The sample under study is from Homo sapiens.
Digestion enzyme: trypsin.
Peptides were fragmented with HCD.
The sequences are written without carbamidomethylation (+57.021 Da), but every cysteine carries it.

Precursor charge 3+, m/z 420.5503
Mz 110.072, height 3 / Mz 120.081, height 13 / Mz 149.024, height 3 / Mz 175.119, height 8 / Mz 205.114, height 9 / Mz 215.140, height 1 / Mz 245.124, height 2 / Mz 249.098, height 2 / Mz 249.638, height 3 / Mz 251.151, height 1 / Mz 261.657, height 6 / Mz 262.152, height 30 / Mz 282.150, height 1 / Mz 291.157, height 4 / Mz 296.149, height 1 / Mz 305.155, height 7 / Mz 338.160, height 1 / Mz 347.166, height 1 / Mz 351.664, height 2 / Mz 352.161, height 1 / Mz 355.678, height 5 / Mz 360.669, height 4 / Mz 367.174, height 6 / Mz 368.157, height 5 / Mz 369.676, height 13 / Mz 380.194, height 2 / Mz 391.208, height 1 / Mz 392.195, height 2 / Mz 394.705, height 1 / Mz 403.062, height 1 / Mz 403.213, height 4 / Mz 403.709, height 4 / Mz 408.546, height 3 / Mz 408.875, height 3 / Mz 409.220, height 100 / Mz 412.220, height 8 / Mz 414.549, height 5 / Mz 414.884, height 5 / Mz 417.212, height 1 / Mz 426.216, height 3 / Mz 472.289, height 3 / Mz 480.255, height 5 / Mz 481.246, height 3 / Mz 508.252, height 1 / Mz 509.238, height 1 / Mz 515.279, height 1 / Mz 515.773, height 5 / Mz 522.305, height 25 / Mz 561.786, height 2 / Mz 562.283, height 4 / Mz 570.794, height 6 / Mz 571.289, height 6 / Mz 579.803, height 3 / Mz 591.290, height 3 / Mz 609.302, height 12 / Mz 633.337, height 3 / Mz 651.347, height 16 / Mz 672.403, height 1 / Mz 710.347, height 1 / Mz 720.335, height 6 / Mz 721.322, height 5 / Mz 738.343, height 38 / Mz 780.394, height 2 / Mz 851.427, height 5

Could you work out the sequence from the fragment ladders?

The precursor, m/z 420.5503 with charge state 3+, has neutral mass 1258.629 Da.

Starting from water plus a proton (19.018), the y series reads from the C-terminus:
y1 175.119: +156.101 = R
y2 262.152: +87.033 = S
y3 409.220: +147.068 = F
y4 522.305: +113.085 = L/I
y5 651.347: +129.042 = E
y6 780.394: +129.047 = a gap consistent with E
MH+ minus the last y ion: 479.24 = a gap of unknown composition

For the b series, read from the N-terminus and start from a proton (1.007):
b 367.174: +366.167 = a gap of unknown composition
b 480.255: +113.081 = L/I
b 609.302: +129.047 = a gap consistent with E
b 738.343: +129.041 = E
b 851.427: +113.084 = L/I
Last b ion to whole peptide (MH+, less water): 390.20 = a gap of unknown composition

Combined: [366.167 Da]L[129.047 Da]ELFSR. These steps give only the mass of each gap. L stands for leucine or isoleucine, which have the same mass.

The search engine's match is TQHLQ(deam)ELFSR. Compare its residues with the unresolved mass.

- TQH: calculated 366.165, observed 366.167
- Q(deam): calculated 129.043, observed 129.047
Peptide mass: 1258.631 Da (calculated).

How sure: good, 90%
Other contenders: TQ(deam)HLQELFSR [speculative, 5%]
Peak identities (best match):
y3	409.22
b6	738.34
y2	262.15
y4	522.31
y5	651.35
immonium F	120.08
b6²⁺	369.68
b5	609.30
y3²⁺	205.11
y1	175.12
b5²⁺	305.16
b6-H2O	720.34
b3	367.17
y4²⁺	261.66
y9-NH3²⁺	571.29
y9-H2O²⁺	570.79
y8²⁺	515.77
precursor-H2O³⁺ 13C	414.88
precursor-H2O³⁺	414.55
b6-NH3	721.32
b4	480.26
b7	851.43
b6-H2O²⁺	360.67
immonium H	110.07
y9²⁺	579.80
y5-H2O	633.34
b7²⁺	426.22
b5-H2O	591.29
y3-NH3	392.20
y6	780.39
int HLQ(deam)	380.19
y2-NH3	245.12
int HL	251.15
int QHLQ(deam)	508.25
b5-H2O²⁺	296.15
y3-H2O	391.21
int HLQ(deam)E	509.24
a6	710.35
b7-H2O²⁺	417.21